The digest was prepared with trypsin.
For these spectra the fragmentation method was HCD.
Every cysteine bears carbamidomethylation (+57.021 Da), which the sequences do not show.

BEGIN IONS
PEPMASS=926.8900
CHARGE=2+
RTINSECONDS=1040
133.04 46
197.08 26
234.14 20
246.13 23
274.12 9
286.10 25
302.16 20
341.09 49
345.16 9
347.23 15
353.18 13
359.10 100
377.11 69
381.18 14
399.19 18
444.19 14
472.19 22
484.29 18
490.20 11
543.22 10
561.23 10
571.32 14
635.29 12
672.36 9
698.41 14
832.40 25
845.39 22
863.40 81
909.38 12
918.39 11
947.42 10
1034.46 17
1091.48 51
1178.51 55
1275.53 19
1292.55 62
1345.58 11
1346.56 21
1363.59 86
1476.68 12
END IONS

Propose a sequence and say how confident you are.
ESCIANSGSDCTSHLSK
Probability: 0.99
Other candidates: none close

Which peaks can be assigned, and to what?
234.14: y2 | 347.23: y3 | 484.29: y4 | 571.32: y5 | 672.36: y6 | 832.40: y7 | 947.42: y8 | 1034.46: y9 | 1091.48: y10 | 1178.51: y11 | 1292.55: y12 | 1363.59: y13 | 1476.68: y14 | 377.11: b3 | 490.20: b4 | 561.23: b5 | 1275.53: y12-NH3 | 1345.58: y13-H2O | 1346.56: y13-NH3 | 359.10: b3-H2O | 472.19: b4-H2O | 543.22: b5-H2O | 246.13: internal CI-CO | 274.12: internal CI | 345.16: internal CIA | 133.04: immonium C(cam)

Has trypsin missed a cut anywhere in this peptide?
Zero missed sites.

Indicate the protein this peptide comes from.
Flap endonuclease GEN homolog 1 (GEN1, Q17RS7), residues 705 to 721.